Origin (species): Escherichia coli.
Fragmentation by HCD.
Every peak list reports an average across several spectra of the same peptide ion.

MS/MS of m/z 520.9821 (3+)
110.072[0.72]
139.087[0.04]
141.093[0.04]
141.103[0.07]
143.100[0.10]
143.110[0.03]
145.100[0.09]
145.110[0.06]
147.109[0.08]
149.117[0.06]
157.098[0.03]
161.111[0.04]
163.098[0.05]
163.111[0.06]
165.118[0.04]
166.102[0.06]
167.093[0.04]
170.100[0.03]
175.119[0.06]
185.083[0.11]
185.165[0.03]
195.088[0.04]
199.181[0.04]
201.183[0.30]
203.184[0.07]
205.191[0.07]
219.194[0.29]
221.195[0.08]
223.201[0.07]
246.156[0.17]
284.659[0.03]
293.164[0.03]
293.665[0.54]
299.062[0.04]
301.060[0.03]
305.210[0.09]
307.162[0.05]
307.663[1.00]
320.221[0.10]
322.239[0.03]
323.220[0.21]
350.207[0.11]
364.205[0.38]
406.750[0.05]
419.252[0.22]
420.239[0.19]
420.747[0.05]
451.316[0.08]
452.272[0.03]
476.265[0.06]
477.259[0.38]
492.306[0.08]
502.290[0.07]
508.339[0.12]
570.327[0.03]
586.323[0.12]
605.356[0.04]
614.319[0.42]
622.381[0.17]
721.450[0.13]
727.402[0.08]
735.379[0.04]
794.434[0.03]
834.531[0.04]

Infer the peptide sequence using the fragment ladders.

Precursor: m/z 520.9821; charge: 3+; neutral mass: 1559.924 Da.

y series, read from the C-terminus, beginning at water plus a proton (19.018):
y1 451.316: +432.298 = K(+304.21)
y2 508.339: +57.023 = G
y3 622.381: +114.042 = N
y4 721.450: +99.069 = V
y5 834.531: +113.081 = L/I
From: last y ion; to: whole peptide (MH+); difference: 726.40 = a stretch of undetermined residues

Here is the b series, read from the N-terminus and starting from a proton (1.007):
b1 420.239: +419.232 = D with the terminal +304.21
b2 477.259: +57.020 = G
b3 614.319: +137.060 = H
b4 727.402: +113.083 = L/I

[+304.2054]-DGHLIVNGK[+304.2054] matches; calculated mass 1559.924 Da. These steps cannot tell L from I.

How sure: 99%
Peak identities: imm(H) = 110.072, internal GH-28 = 167.093, internal GH = 195.088, y2-17(2+) = 246.156, whole tag = 305.210, b3(2+) = 307.663, b4(2+) = 364.205, b1 = 420.239, b5(2+) = 420.747, y1 = 451.316, b2 = 477.259, y2 = 508.339, a3 = 586.323, y3-17 = 605.356, b3 = 614.319, y3 = 622.381, y4 = 721.450, b4 = 727.402, y5 = 834.531